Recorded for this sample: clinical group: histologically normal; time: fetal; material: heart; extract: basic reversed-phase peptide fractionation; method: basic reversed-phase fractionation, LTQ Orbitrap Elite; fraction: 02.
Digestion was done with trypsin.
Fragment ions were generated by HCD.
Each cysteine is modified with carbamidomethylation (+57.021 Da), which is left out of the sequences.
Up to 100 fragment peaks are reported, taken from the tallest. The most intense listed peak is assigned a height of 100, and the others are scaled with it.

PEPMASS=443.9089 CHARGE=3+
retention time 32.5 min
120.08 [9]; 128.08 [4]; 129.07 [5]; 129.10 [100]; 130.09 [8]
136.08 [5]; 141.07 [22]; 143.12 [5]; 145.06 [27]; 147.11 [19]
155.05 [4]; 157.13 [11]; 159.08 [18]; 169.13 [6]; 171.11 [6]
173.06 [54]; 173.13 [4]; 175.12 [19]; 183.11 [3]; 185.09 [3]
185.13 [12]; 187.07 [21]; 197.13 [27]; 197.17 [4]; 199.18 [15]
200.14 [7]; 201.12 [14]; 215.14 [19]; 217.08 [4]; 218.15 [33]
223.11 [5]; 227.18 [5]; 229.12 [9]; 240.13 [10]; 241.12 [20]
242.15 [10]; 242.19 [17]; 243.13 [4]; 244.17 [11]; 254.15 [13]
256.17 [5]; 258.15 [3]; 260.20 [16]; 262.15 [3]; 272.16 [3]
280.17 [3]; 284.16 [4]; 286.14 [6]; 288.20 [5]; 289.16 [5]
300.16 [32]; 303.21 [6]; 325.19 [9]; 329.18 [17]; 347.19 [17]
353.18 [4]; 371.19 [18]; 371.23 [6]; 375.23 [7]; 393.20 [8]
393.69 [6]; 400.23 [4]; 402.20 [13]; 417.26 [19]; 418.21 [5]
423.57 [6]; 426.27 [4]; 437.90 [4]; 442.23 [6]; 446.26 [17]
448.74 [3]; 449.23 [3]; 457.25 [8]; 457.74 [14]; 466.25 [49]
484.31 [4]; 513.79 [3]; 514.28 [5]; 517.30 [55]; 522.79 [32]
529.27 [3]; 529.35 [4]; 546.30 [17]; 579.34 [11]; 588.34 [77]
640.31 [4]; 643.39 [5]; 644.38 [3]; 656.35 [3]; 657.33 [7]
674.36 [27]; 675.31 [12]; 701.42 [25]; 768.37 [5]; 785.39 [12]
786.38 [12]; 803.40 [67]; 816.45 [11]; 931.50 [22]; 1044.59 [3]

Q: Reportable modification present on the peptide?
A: Yes, this peptide carries carbamylation on the N-terminus.

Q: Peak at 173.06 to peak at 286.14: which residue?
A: Gap of 113.08 observed, consistent with residue mass 113.08 for leucine or isoleucine (L/I).

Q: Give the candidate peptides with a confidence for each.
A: {"(+43.01)-EILKEQENRK": 0.99}

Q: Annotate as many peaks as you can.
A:
* 129.10 = y1-H2O
* 803.40 = y6
* 173.06 = b1
* 466.25 = y7++
* 522.79 = y8++
* 145.06 = a1
* 674.36 = y5
* 931.50 = y7
* 417.26 = y3
* 147.11 = y1
* 546.30 = y4
* 457.74 = y7-NH3++
* 402.20 = y6++
* 785.39 = y6-H2O
* 786.38 = y6-NH3
* 579.34 = y9++
* 130.09 = y1-NH3
* 393.20 = y6-H2O++
* 457.25 = y7-H2O++
* 657.33 = y5-NH3
* 286.14 = b2
* 303.21 = y2
* 371.23 = a3
* 393.69 = y6-NH3++
* 514.28 = y8-NH3++
* 484.31 = internal-ILKE
* 400.23 = y3-NH3
* 1044.59 = y8
* 529.27 = y4-NH3
* 258.15 = a2
* 513.79 = y8-H2O++

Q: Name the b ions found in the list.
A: b1 and b2.

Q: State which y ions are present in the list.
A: y1, y2, y3, y4, y5, y6, y7, y8 and y9.

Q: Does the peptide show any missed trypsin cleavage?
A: 2 found, after K4 and R9.

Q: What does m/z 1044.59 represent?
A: Peak at m/z 1044.59, assigned y8: the last 8 residues (LKEQENRK), charge 1+.